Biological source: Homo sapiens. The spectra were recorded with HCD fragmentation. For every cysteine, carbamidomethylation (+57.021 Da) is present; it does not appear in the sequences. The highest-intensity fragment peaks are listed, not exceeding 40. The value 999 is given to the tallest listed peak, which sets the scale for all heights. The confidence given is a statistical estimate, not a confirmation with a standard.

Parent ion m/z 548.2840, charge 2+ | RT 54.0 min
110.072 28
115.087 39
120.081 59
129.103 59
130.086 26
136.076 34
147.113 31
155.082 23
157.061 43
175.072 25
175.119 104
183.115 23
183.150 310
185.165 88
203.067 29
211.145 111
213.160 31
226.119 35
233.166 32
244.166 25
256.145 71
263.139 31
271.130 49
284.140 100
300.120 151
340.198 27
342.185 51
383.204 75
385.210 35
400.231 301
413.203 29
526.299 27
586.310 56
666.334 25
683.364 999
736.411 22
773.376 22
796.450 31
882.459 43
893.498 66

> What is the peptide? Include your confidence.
{"SDPLPWPQR": "99%"}

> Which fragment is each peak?
175.07 a2; 175.12 y1; 183.15 PL-CO internal; 203.07 b2; 211.15 PL internal; 226.12 PQ internal; 256.15 PW-CO internal; 284.14 PW internal; 300.12 b3; 342.19 y5 2+; 383.20 y3-NH3; 385.21 a4; 400.23 y3; 413.20 b4; 586.31 y4; 666.33 y5-NH3; 683.36 y5; 796.45 y6; 893.50 y7

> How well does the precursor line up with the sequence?
With a calculated m/z of 548.2827, the error comes to +2.3 ppm.